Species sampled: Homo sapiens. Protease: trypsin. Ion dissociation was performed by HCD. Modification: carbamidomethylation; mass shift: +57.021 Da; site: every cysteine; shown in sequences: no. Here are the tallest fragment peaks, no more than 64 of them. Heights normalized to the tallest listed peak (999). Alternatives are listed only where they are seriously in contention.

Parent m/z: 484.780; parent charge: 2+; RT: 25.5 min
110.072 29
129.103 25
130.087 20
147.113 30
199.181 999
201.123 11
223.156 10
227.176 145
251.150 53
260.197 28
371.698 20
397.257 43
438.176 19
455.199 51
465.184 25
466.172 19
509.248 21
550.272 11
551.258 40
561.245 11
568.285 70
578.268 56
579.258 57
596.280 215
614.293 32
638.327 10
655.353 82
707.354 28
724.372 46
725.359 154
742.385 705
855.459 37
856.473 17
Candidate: LISGSNHLK (confident, 99%)
Modified residues: none
Chemical formula: C42H73N13O13
Theoretical neutral mass: 967.5451 Da
Explained intensity: 77%
Protein's organism: Homo sapiens
Order not shown by the fragments: G4-N6
Annotated peaks: 110.072: imm H; 129.103: y1-H2O; 130.087: y1-NH3; 147.113: y1; 199.181: a2; 201.123: internal-IS; 223.156: internal-HL-CO; 227.176: b2; 251.150: internal-HL; 260.197: y2; 371.698: y7++; 397.257: y3; 638.327: y6-NH3; 655.353: y6; 724.372: y7-H2O; 725.359: y7-NH3; 742.385: y7